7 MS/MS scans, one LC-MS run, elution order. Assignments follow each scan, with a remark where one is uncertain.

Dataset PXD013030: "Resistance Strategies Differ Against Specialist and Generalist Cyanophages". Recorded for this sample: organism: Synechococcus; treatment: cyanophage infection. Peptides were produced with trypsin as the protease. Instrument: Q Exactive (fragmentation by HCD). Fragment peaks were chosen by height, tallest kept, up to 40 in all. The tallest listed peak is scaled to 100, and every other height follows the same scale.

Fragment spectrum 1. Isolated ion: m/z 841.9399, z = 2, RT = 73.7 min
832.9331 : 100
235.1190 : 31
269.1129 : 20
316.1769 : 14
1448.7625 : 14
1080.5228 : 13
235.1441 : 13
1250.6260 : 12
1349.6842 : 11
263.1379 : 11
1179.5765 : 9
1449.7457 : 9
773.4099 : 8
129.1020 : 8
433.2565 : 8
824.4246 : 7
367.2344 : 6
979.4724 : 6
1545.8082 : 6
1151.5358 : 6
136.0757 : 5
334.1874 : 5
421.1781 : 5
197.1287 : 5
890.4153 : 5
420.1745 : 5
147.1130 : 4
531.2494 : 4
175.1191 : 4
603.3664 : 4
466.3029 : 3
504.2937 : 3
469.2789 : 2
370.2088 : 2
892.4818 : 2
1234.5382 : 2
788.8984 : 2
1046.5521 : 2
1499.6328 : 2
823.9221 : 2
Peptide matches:
* HPVVAVTGSSGAGTS[Formyl]TVK [10%]
* HPVVAVTGS[Formyl]SGAGTSTVK [10%]
* HPVVAVTGSS[Formyl]GAGTSTVK [10%]
* HPVVAVTGSSGAGT[Formyl]STVK [5%]
Localization is not certain.
Annotated peaks (best match): precursor-H2O++ = 832.93, b2+ = 235.12, b3-H2O+ = 316.18, y16+ = 1448.76, y12+ = 1080.52, y14+ = 1250.63, y15+ = 1349.68, y13+ = 1179.58, y17++ = 773.41, y1-H2O+ = 129.10, b4+ = 433.26, internal-PVVA = 367.23, y11+ = 979.47, y17+ = 1545.81, b3+ = 334.19, internal-PV = 197.13, y1+ = 147.11, b6+ = 603.37, internal-PVVAV = 466.30, b5+ = 504.29

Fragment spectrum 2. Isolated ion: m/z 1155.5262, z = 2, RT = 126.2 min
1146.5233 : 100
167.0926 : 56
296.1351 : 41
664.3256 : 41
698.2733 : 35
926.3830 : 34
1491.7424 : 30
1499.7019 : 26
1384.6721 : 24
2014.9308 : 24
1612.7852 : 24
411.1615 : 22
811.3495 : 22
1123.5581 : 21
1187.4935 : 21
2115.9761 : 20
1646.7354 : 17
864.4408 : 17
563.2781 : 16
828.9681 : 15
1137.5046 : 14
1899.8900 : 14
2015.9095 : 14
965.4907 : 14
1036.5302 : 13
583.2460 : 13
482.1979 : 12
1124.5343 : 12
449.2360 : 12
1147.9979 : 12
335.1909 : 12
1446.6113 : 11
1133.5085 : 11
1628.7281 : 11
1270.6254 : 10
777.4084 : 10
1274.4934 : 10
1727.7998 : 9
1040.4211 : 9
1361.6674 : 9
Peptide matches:
* H[Carbamidomethyl]TDATDIDNFSATSITNNSTK [60%]
* [Carbamidomethyl]-HTDATDIDNFSATSITNNSTK [25%]
Localization is not certain.
Annotated peaks (best match): precursor-H2O++ = 1146.52, a1+ = 167.09, b2+ = 296.14, y6+ = 664.33, b6+ = 698.27, b8+ = 926.38, y14+ = 1499.70, y13+ = 1384.67, y19+ = 2014.93, y15+ = 1612.79, b3+ = 411.16, b7+ = 811.35, y11+ = 1123.56, b10+ = 1187.49, y20+ = 2115.98, b15+ = 1646.74, y8+ = 864.44, y5+ = 563.28, y18+ = 1899.89, y9+ = 965.49, y10+ = 1036.53, b5+ = 583.25, b4+ = 482.20, y4+ = 449.24, y3+ = 335.19, b13+ = 1446.61, b15-H2O+ = 1628.73, y12+ = 1270.63, y7+ = 777.41, y16+ = 1727.80, b9+ = 1040.42

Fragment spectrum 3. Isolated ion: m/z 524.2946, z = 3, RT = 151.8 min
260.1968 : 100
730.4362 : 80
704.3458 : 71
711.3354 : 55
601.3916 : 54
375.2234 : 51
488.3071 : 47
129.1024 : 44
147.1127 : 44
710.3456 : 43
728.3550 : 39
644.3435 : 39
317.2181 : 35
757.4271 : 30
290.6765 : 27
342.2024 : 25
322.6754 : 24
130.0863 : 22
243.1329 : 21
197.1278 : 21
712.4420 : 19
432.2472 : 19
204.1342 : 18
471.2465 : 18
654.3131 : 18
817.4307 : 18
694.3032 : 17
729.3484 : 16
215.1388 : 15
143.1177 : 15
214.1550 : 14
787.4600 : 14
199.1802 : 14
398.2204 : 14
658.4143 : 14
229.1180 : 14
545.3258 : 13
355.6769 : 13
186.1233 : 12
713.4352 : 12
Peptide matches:
* [Carbamidomethyl]-QIKDEGIELIDLK [40%]
* QIK[Carbamidomethyl]DEGIELIDLK [15%]
* QIKD[Carbamidomethyl]EGIELIDLK [10%]
* QIKDE[Carbamidomethyl]GIELIDLK [10%]
Localization is not certain.
Annotated peaks (best match): y2+ = 260.20, y6+ = 730.44, b6-NH3+ = 711.34, y5+ = 601.39, y3+ = 375.22, y4+ = 488.31, y1-H2O+ = 129.10, y1+ = 147.11, b6-H2O+ = 710.35, b6+ = 728.36, internal-LID = 342.20, y1-NH3+ = 130.09, internal-IE = 243.13, internal-ELID = 471.25, b5-NH3+ = 654.31, internal-IE-CO = 215.14, internal-ID = 229.12, b6-H2O++ = 355.68

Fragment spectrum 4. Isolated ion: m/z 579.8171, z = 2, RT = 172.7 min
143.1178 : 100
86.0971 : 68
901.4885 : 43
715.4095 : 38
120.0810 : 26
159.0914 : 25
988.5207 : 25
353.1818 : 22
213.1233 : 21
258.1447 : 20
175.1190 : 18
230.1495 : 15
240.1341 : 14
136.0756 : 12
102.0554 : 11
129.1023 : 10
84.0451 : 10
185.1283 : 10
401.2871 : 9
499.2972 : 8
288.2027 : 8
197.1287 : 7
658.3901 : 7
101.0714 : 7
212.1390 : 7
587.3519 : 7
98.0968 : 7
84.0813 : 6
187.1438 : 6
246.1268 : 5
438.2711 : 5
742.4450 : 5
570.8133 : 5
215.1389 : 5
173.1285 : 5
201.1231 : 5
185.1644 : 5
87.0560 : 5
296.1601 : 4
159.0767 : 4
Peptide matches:
* [Carbamidomethyl]-LSWGAADILR [85%]
Mods: carbamidomethylation on the N-terminus; Elemental formula: C52H83N15O15
Annotated peaks: a1+ = 143.12, immonium L/I = 86.10, y8+ = 901.49, y7+ = 715.41, immonium W = 159.09, y9+ = 988.52, b2+ = 258.14, y1+ = 175.12, a2+ = 230.15, b2-H2O+ = 240.13, y3+ = 401.29, y2+ = 288.20, y6+ = 658.39, y5+ = 587.35, precursor-H2O++ = 570.81

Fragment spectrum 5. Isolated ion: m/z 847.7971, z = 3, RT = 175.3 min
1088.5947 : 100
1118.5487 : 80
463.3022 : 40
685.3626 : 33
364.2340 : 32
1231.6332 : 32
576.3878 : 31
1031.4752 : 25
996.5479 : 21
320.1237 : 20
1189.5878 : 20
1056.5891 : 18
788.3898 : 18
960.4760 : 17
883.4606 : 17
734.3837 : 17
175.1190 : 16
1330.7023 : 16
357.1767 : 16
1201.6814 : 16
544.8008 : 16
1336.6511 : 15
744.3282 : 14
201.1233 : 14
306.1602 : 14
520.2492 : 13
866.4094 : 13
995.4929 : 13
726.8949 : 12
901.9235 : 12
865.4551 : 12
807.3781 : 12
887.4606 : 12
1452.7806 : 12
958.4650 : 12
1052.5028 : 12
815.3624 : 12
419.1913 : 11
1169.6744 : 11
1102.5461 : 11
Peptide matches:
* RASIAADPTLQSQLPETLLTSTAR at M+1 [90%]
Mods: none; Elemental formula: C108H186N32O38
Annotated peaks: y10+ = 1088.59, b7+ = 685.36, b10+ = 996.55, b9+ = 883.46, y1+ = 175.12, y11+ = 1201.68, y10++ = 544.80, b14++ = 726.89, b9-H2O+ = 865.46, b14+ = 1452.78

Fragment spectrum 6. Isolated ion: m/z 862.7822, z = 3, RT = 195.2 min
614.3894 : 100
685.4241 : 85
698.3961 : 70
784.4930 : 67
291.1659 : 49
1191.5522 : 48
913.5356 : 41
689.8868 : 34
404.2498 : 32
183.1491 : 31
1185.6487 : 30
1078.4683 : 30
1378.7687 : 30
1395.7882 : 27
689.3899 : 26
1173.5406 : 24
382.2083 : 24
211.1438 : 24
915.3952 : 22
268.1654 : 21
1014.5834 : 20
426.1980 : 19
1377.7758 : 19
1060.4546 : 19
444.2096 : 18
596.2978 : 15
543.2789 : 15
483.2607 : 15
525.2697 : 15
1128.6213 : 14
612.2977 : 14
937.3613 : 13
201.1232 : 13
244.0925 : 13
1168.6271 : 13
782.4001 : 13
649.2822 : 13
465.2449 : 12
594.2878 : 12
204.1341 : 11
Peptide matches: unidentified

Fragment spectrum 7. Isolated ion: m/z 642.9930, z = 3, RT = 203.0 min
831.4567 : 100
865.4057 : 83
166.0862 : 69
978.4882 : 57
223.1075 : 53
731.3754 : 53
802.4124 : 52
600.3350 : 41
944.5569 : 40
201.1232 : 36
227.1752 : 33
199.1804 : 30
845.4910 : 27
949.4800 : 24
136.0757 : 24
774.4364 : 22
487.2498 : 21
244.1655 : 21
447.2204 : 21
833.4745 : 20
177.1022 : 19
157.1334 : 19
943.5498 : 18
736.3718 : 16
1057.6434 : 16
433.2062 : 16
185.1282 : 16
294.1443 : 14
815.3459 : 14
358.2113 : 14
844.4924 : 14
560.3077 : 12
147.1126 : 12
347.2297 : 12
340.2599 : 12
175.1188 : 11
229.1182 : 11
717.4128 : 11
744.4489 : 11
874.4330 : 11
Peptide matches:
* VLEH[Carbamidomethyl]AEEIFAMIENPK [30%]
* [Carbamidomethyl]-VLEHAEEIFAMIENPK [25%]
* VLEHAE[Carbamidomethyl]EIFAMIENPK [10%]
* VLE[Carbamidomethyl]HAEEIFAMIENPK [10%]
Localization is not certain.
Annotated peaks (best match): b7+ = 865.41, b8+ = 978.49, y6+ = 731.38, y7+ = 802.41, y5+ = 600.34, y8+ = 949.48, y4+ = 487.25, y2+ = 244.17, b7++ = 433.21, y3+ = 358.21, y1+ = 147.11